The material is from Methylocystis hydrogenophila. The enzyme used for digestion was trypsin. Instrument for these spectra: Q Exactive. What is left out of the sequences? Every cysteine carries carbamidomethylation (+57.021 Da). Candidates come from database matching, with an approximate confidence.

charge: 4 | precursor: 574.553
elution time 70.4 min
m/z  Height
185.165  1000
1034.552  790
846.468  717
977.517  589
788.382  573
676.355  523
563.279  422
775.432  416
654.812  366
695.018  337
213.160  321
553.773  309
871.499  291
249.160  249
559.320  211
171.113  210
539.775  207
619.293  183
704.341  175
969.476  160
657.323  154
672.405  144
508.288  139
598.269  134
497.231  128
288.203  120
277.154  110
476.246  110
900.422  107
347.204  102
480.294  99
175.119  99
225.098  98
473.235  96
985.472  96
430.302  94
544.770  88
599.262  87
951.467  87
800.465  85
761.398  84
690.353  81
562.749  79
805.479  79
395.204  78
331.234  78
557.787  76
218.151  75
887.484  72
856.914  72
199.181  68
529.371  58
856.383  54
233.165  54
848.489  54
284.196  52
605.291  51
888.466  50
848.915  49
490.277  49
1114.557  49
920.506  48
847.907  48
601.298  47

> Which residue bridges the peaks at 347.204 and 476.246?
The distance between the peaks is 129.042, which fits the residue mass of glutamate (E), 129.043.

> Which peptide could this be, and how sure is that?
VILGLSHPNYSHMAVLSEATR
Confidence: almost certain, 99%
Next best: none

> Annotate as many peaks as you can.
{"171.113": "LG internal", "175.119": "y_1", "185.165": "a_2", "213.160": "b_2", "225.098": "SH internal", "284.196": "ILG internal", "347.204": "y_3", "395.204": "GLSH internal", "476.246": "y_4", "557.787": "y_10++", "563.279": "y_5", "601.298": "y_11++", "657.323": "y_18+++", "695.018": "y_19+++", "775.432": "y_7", "788.382": "y_14++", "846.468": "y_8", "847.907": "y_15-H2O++", "856.914": "y_15++", "900.422": "y_16++", "977.517": "y_9", "985.472": "y_18++"}

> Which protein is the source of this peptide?
DUF3501 family protein (F7D13_15800, A0ABX6ELH6, Methylocystis rosea), residues 168 to 188.